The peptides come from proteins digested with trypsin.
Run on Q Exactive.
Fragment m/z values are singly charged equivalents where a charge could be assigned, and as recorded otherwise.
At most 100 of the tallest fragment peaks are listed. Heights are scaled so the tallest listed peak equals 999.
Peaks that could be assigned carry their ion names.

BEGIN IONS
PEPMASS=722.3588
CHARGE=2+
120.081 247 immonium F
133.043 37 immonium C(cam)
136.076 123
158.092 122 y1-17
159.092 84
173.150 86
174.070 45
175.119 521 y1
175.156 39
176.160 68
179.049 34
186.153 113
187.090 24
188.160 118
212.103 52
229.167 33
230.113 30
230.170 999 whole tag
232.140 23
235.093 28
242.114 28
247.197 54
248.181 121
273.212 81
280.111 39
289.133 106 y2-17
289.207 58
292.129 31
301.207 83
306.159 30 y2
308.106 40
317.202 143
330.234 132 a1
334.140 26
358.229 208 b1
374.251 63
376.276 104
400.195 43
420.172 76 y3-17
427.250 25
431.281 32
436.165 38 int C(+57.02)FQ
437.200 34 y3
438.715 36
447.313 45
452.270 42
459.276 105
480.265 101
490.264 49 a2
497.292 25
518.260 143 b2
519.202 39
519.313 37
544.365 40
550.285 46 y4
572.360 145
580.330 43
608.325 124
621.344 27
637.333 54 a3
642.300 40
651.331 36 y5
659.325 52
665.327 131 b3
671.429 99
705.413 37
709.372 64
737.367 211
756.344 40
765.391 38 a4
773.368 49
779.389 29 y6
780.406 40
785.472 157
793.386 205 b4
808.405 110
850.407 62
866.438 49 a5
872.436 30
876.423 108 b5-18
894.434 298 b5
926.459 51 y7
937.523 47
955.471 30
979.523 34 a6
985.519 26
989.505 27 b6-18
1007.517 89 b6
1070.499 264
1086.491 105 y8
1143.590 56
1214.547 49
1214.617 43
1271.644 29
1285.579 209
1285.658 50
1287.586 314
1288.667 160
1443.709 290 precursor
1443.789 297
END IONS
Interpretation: (+229.16)-QC(+57.02)FQTIMMR
ID confidence: 0.99
Formula: C58[13C]4H103N16[15N]O16S3
Calculated monoisotopic mass: 1442.7035 Da
Mass error: -0.3 ppm
Intensity explained: 45%
Measured neutral mass: 1442.703 Da
Order not shown by the fragments: none